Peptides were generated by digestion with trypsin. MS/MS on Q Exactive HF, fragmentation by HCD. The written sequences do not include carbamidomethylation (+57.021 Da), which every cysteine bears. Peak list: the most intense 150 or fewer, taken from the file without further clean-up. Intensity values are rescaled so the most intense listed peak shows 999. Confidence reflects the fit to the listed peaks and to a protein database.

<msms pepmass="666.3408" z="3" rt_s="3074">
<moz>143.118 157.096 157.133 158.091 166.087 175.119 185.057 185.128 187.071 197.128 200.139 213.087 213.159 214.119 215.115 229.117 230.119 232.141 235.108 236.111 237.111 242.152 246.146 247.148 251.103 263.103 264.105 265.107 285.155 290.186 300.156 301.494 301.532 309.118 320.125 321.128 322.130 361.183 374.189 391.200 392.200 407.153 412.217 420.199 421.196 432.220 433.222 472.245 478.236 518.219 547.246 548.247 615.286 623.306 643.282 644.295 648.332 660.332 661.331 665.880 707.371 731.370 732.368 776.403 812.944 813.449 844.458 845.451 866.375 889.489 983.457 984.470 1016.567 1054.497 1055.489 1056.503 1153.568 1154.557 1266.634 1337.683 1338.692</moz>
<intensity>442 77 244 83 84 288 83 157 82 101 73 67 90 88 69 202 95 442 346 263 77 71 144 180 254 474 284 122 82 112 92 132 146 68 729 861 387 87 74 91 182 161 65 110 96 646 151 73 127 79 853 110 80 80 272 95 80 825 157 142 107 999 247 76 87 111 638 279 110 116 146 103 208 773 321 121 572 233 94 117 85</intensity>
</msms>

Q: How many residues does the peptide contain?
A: Residues: 19.

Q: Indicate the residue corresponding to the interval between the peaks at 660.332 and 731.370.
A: gap=71.038; residue=alanine (A); residue mass=71.037

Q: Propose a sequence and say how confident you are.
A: DYQVHPGSVAVLALDAEGR
Assignment confidence: very strong

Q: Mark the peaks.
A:
mz,ion
731.370,y7
547.246,y5
660.332,y6
1054.497,b10
432.220,y4
844.458,y8
1153.568,b11
232.141,y2
175.119,y1
643.282,b5
251.103,a2
732.368,y7 M+1
157.133,internal-LA-CO
229.117,internal-LD
407.153,b3
185.128,internal-LA
661.331,y6 M+1
433.222,y4 M+1
983.457,b9
1337.683,b13
866.375,b8-H2O
548.247,y5 M+1
1266.634,b12
300.156,internal-ALD
391.200,internal-YQV
213.159,internal-VL
361.183,y3
1338.692,b13 M+1
158.091,y1-NH3
187.071,internal-DA
615.286,a5
215.115,y2-NH3
412.217,internal-PGSVA

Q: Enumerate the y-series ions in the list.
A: y1, y2, y3, y4, y5, y6, y7 and y8.

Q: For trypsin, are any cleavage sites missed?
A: None were missed.

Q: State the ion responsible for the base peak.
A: Peak at m/z 731.370, assigned y7: the last 7 residues (ALDAEGR), charge 1+.